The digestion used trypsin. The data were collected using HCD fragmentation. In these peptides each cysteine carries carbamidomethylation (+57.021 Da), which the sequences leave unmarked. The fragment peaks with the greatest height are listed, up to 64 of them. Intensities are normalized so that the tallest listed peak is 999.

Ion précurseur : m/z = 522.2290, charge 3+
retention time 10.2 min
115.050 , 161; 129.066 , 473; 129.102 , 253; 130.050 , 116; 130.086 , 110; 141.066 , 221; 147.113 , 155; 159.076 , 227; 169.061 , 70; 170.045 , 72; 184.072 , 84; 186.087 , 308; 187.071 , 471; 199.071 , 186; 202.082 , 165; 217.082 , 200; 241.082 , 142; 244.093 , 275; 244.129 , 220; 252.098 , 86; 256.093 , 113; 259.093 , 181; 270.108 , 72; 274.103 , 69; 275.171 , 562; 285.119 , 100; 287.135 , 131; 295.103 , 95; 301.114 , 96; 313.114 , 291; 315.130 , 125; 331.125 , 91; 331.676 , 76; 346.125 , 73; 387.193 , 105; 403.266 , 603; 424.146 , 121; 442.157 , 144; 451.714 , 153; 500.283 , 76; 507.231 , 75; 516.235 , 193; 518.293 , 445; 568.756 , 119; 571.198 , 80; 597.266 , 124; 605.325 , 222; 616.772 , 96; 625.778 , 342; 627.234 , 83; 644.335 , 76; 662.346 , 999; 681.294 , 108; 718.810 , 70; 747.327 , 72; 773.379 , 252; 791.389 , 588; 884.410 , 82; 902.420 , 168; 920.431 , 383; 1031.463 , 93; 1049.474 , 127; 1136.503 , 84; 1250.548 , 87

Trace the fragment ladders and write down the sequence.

Neutral precursor mass: 1563.665 Da, from m/z 522.2290 at charge 3+.

Reading the y ions from the C-terminus, with water plus a proton (19.018) as the start:
y1 147.113: +128.095 = K
y ion 275.171: +128.058 = a mass that would fit Q, or A + G
y ion 403.266: +128.095 = K
y ion 518.293: +115.027 = D
y ion 605.325: +87.032 = S
y ion 662.346: +57.021 = G
y ion 791.389: +129.043 = E
y ion 920.431: +129.042 = E
y ion 1049.474: +129.043 = E
y ion 1136.503: +87.029 = S
y ion 1250.548: +114.045 = a mass that would fit N, or G + G
Delta (MH+ - last y): 314.12 = a mass that would fit Q + W

b ions in order from the N-terminus, measured from a proton (1.007):
b ion 129.066: +128.059 = a mass that would fit Q, or A + G
b ion 186.087: +57.021 = G
b ion 315.130: +129.043 = E

From these steps alone: (128.059 Da)GE(114.045 Da)SEEEGSDK(128.058 Da)K.

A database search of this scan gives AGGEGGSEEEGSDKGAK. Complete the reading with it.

128.059: AG, 128.059 by calculation
114.045: GG, 114.043 by calculation
128.058: GA, 128.059 by calculation
The whole peptide comes to 1563.665 Da, against 1563.665 measured.

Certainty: high
Fragment matches: 115.050 = internal-GG; 129.066 = b2; 129.102 = y1-H2O; 130.086 = y1-NH3; 147.113 = y1; 159.076 = internal-GE-CO; 169.061 = internal-GE-H2O; 184.072 = internal-GGS-H2O; 186.087 = b3; 187.071 = internal-GE; 199.071 = internal-SE-H2O; 202.082 = internal-GGS; 217.082 = internal-SE; 241.082 = internal-EE-H2O; 244.093 = internal-GGE; 244.129 = internal-DK; 256.093 = internal-GSE-H2O; 259.093 = internal-EE; 274.103 = internal-GSE; 275.171 = y3; 287.135 = a4; 301.114 = internal-GGEG; 315.130 = b4; 331.125 = internal-EGGS; 331.676 = y7²⁺; 346.125 = internal-SEE; 387.193 = y8-H2O²⁺; 403.266 = y4; 451.714 = y9-H2O²⁺; 500.283 = y5-H2O; 518.293 = y5; 568.756 = y11²⁺; 597.266 = y12²⁺; 605.325 = y6; 616.772 = y13-H2O²⁺; 625.778 = y13²⁺; 627.234 = b8-H2O; 644.335 = y7-H2O; 662.346 = y7; 681.294 = y14-H2O²⁺; 718.810 = y15²⁺; 747.327 = y16²⁺; 773.379 = y8-H2O; 791.389 = y8; 902.420 = y9-H2O; 920.431 = y9; 1031.463 = y10-H2O; 1049.474 = y10; 1136.503 = y11; 1250.548 = y13